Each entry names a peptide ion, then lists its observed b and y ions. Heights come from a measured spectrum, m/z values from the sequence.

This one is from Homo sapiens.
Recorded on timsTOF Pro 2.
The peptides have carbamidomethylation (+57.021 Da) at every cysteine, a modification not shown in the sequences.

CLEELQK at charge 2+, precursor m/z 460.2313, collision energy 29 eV
274.122	100	b2
275.171	39	y2
403.165	71	b3
517.298	80	y4
532.207	32	b4
645.291	60	b5
646.341	56	y5
759.425	76	y6
773.350	63	b6

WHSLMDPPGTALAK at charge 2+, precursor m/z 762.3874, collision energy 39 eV
324.146	100	b2
655.302	35	b5
754.446	85	y8
770.329	33	b6
869.473	25	y9
1000.513	30	y10
1200.629	36	y12

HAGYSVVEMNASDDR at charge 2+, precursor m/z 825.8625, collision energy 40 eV
266.125	97	b3
429.188	88	b4
492.205	40	y4
516.220	49	b5
563.242	46	y5
615.289	48	b6
677.285	27	y6
714.357	35	b7
808.325	68	y7
843.400	27	b8
937.368	100	y8
1036.436	58	y9
1135.505	47	y10
1159.520	37	b11
1222.537	70	y11
1442.622	28	y13
1513.659	17	y14

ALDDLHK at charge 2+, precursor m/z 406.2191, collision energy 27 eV
284.172	45	y2
397.256	40	y3
415.182	83	b4
512.283	70	y4
627.310	100	y5
740.394	17	y6

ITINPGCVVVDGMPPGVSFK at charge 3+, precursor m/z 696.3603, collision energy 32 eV
366.208	75	y7^2
442.266	68	b4
567.287	51	y11^2
634.356	49	y6
666.355	46	y13^2
731.409	72	y7
756.371	58	b7
855.439	46	b8
919.471	37	y9
954.508	100	b9
1034.498	25	y10
1133.566	52	y11
1168.603	30	b11
1225.625	46	b12

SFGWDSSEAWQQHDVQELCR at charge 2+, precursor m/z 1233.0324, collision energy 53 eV
478.208	100	b4
593.235	72	b5
705.335	83	y5
804.403	75	y6
919.430	55	y7
967.379	44	b9
1056.489	90	y8
1153.458	95	b10
1184.548	92	y9
1312.606	83	y10

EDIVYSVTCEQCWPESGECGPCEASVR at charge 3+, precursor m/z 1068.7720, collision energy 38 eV
358.161	63	b3
361.219	50	y3
432.257	58	y4
438.206	80	y8^2
457.229	50	b4
611.253	80	y11^2
620.293	15	b5
654.769	20	y12^2
707.325	27	b6
721.330	63	y6
767.817	64	y14^2
806.393	36	b7
860.856	79	y15^2
875.404	40	y8
907.441	53	b8
940.872	53	y16^2
1035.435	39	y9
1164.477	16	y10
1199.961	22	y20^2
1221.499	100	y11
1249.496	63	y21^2
1293.012	63	y22^2
1308.531	37	y12
1534.626	28	y14

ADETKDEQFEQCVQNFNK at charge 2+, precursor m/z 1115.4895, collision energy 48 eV
261.156	52	y2
408.224	73	y3
417.162	63	b4
522.267	67	y4
545.257	5	b5
650.326	60	y5
660.284	100	b6
749.394	37	y6
789.326	54	b7
909.425	49	y7
917.385	71	b8
1037.483	66	y8
1064.453	39	b9
1166.526	38	y9
1193.496	26	b10
1313.594	33	y10
1321.554	27	b11
1441.653	37	y11

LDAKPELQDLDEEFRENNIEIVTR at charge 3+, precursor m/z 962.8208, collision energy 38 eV
300.155	100	b3
428.250	64	b4
525.303	74	b5
767.430	29	b7
938.974	63	y15^2
1010.515	5	b9
1079.008	67	b18^2
1117.058	57	y18^2
1230.106	49	y20^2
1256.614	36	b21^2
1390.744	32	y11

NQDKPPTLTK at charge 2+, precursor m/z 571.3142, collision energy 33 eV
243.109	47	b2
248.160	66	y2
358.136	43	b3
486.231	47	b4
559.345	46	y5
583.283	24	b5
656.398	100	y6
784.493	14	y7
894.468	30	b8
899.520	50	y8

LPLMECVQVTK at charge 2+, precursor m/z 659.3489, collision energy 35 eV
211.144	58	b2
248.160	38	y2
324.228	55	b3
455.269	31	b4
475.287	34	y4
584.311	53	b5
734.387	57	y6
744.342	43	b6
843.410	42	b7
863.429	100	y7
971.469	48	b8
994.470	85	y8
1070.537	25	b9
1107.554	60	y9
1171.585	28	b10
1204.606	16	y10

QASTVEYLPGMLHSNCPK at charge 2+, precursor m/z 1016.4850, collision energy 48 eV
388.183	53	b4
605.271	59	y5
616.294	45	b6
742.330	45	y6
779.357	29	b7
892.441	5	b8
986.455	19	y8
1043.476	35	y9
1140.529	100	y10
1253.613	36	y11
1545.719	27	y13

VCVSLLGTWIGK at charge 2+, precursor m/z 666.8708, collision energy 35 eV
317.218	37	y3
446.207	35	b4
503.298	27	y4
559.291	33	b5
604.345	38	y5
661.367	12	y6
672.375	14	b6
774.451	55	y7
887.535	9	y8
974.567	100	y9
1073.635	44	y10

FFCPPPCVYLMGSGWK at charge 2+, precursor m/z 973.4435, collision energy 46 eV
333.192	39	y2
455.175	51	b3
534.267	26	y5
552.228	68	b4
665.308	15	y6
746.333	100	b6
778.392	29	y7
1040.523	53	y9
1394.660	9	y12